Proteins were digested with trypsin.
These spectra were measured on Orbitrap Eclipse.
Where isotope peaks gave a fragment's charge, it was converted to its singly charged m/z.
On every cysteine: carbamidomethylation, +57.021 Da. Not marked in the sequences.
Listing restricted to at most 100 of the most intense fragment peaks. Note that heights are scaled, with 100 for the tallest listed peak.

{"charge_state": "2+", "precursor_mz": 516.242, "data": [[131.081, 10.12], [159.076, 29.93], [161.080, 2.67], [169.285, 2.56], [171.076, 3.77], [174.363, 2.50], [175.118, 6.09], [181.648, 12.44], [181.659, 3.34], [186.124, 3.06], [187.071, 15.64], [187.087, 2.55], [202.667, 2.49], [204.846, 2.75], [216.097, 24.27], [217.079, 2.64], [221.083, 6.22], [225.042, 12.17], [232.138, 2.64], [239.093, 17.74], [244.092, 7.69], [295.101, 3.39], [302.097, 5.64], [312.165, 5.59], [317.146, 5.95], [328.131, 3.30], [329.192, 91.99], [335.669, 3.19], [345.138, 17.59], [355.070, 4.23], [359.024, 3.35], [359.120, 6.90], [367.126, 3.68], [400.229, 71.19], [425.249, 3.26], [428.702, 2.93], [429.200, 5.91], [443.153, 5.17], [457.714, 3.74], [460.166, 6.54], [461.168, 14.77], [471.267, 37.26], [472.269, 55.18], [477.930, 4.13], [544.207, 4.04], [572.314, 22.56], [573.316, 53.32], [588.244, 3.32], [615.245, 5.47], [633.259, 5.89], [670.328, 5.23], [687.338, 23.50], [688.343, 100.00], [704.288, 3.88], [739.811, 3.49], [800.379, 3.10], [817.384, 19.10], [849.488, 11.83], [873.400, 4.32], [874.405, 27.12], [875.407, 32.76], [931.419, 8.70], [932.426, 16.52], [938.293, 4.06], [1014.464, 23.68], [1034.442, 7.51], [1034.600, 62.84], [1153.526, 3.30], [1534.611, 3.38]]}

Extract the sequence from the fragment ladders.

A precursor at m/z 516.242 with charge 2+ means a neutral mass of 1030.469 Da.

Reading the y ions from the C-terminus, with water plus a proton (19.018) as the start:
y1 175.118: +156.100 = R
y2 232.138: +57.020 = G
y3 329.192: +97.054 = P
y4 400.229: +71.037 = A
y5 471.267: +71.038 = A
y6 572.314: +101.047 = T
y7 687.338: +115.024 = D
y? 873.400: +186.062 = a gap that could be W, or A + D, or E + G
MH+ minus the last y ion: 158.08 = a gap that could be A + S, or G + T

b series from the N-terminal end, starting value H+ (1.007):
b2 159.076: +158.069 = a gap that could be A + S, or G + T
b3 216.097: +57.021 = G
b4 345.138: +129.041 = E
b5 460.166: +115.028 = D

Putting the steps together: <158.069>GEDTAAPGR. This is not a full sequence.

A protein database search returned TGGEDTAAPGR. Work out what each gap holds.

158.069 = TG (calculated 158.069)
Calculated mass 1030.468 Da; observed 1030.469 Da.

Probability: 99%
Matched peaks: a2 131.081 | b2 159.076 | y1 175.118 | b3 216.097 | y2 232.138 | int(GGE) 244.092 | int(GED) 302.097 | y3-NH3 312.165 | a4 317.146 | y3 329.192 | b4 345.138 | int(GGED) 359.120 | y4 400.229 | b5 460.166 | y5 471.267 | y6 572.314 | y7 687.338 | y9 873.400